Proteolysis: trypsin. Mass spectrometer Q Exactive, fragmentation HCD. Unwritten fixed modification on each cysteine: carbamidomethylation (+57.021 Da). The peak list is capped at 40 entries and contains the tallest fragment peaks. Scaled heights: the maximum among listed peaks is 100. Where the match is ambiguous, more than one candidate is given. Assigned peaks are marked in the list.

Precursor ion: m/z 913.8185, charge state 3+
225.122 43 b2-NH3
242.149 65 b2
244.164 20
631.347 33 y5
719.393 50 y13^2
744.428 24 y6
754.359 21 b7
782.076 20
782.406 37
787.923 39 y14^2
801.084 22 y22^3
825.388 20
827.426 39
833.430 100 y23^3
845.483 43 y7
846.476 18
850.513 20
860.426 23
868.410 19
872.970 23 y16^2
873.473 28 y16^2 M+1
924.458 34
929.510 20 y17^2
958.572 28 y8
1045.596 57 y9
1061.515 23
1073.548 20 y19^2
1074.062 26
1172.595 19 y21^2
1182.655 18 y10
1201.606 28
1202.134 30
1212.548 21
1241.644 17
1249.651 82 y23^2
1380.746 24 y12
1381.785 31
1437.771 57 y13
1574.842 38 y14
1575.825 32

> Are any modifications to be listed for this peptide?
None to report.

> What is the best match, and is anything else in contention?
LQPGPTCQLAVHGPTHSLTLSQLQR - almost certain, 99%